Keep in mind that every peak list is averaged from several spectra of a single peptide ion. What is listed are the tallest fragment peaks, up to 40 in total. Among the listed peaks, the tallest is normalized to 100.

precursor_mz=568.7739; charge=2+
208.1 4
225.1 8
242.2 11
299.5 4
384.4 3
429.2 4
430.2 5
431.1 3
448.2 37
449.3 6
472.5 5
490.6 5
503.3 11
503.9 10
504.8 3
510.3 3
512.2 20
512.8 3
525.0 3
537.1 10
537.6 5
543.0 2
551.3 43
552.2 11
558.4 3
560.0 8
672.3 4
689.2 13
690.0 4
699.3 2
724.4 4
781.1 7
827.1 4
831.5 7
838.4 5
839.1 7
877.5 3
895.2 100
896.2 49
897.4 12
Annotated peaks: 448.2 y4+, 724.4 y6+ +FE, 781.1 y7+ +G, 838.4 y8+ +G, 895.2 y9+ +G, 512.2 y10++ +Q, 242.2 b2+ +IQ, 689.2 b7+, 430.2 y4-H2O+, 503.3 y10-H2O++, 225.1 b2-NH3+, 543.0 b6-NH3+, 672.3 b7-NH3+, 449.3 y4+ isotope, 896.2 y9+ isotope
Best candidate: IQGGGFEPGM(+15.99)K, probability 99%
Calculated mass: 1135.5332 Da
Source protein: Peptidyl-prolyl cis-trans isomerase B (ppiB, P23869)
Location: 50-60
Taxon: Escherichia coli

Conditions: The specimen is from Escherichia coli. How were the ions fragmented? By CID. Expect fragment mass errors of up to 0.5 m/z.